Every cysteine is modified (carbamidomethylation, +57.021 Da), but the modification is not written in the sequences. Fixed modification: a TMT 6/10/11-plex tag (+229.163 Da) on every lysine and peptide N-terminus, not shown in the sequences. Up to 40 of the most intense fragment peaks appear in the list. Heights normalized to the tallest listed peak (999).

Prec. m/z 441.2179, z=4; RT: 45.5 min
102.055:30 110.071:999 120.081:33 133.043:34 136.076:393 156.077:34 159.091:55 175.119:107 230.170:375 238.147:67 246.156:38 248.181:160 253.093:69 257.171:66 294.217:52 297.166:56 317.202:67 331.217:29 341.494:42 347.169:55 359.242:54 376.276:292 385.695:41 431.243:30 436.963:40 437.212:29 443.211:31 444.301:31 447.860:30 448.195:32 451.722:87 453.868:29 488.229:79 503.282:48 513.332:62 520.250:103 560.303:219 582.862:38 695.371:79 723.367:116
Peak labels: immonium H = 110.071, immonium C(cam) = 133.043, immonium Y = 136.076, immonium W = 159.091, whole tag = 230.170, int. HD = 253.093, y2++ = 257.171, b1+ = 317.202, y6+++ = 347.169, y1+ = 376.276, y4-NH3++ = 385.695, precursor-NH3++++ = 436.963, precursor-NH3++++ M+1 = 437.212, y5-NH3++ = 443.211, y5++ = 451.722, b6++ = 488.229, b2+ = 503.282, y2+ = 513.332, y6++ = 520.250, b3+ = 560.303, a4+ = 695.371, b4+ = 723.367
Suggested sequence: SWGYHDCNHK, confident, 99%
PTMs: only the fixed ones
Formula: C72[13C]8H114N20[15N]2O21S
Mass error: -1.9 ppm
Explained intensity: 79%
Organism: Bos taurus
Precursor neutral mass: 1760.842 Da
Residues whose order the peaks leave open: C7-N8

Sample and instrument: The sample was taken from Bos taurus. The study asked whether the serum proteome of dairy cows reveals biomarkers of retained placenta. Serum collected 12-24 h after calving from 9 cows with retained placenta and 6 with physiologic puerperium was compared by TMT-labelled LC-MS/MS, with each run holding five samples plus a pooled internal standard. Sample conditions: material: serum; time: 12-24 h after calving; mixed groups: retained placenta and physiologic puerperium samples plus pooled internal standard. Proteolytic enzyme: trypsin. The data come from Q Exactive.